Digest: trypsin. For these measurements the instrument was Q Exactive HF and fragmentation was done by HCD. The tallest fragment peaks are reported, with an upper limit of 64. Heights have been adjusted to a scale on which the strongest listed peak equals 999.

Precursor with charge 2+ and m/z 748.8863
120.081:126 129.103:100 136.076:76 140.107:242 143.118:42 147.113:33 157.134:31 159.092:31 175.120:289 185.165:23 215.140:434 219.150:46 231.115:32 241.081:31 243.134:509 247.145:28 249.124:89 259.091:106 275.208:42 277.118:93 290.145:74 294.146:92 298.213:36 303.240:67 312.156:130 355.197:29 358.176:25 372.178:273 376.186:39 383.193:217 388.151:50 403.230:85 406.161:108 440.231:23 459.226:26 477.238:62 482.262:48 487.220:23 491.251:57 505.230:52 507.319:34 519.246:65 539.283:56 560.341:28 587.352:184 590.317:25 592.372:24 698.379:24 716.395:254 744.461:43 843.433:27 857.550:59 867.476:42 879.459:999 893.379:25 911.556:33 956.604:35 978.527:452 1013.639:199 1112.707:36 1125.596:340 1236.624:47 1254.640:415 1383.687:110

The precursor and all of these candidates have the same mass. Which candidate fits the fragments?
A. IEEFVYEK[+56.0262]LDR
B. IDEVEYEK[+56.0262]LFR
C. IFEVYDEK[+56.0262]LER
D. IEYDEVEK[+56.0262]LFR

The answer is A. Matched ions (b and y): 14 for A, 2 for B, 3 for C and 4 for D.

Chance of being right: 90%
Labelled peaks: 120.081 is Imm-F | 136.076 is Imm-Y | 175.120 is y1 | 215.140 is a2 | 219.150 is int. FV-CO | 241.081 is int. EE-H2O | 243.134 is b2 | 247.145 is int. FV | 249.124 is int. EF-CO | 259.091 is int. EE | 277.118 is int. EF | 290.145 is y2 | 298.213 is int. K[+56.0262]L | 358.176 is int. EFV-H2O | 372.178 is b3 | 376.186 is int. EFV | 388.151 is int. EEF-H2O | 403.230 is y3 | 406.161 is int. EEF | 440.231 is y6++ | 459.226 is int. YEK[+56.0262]-H2O | 477.238 is int. YEK[+56.0262] | 491.251 is a4 | 505.230 is int. EEFV | 519.246 is b4 | 587.352 is y4 | 590.317 is int. YEK[+56.0262]L | 698.379 is y5-H2O | 716.395 is y5 | 879.459 is y6 | 978.527 is y7 | 1125.596 is y8 | 1236.624 is y9-H2O | 1254.640 is y9 | 1383.687 is y10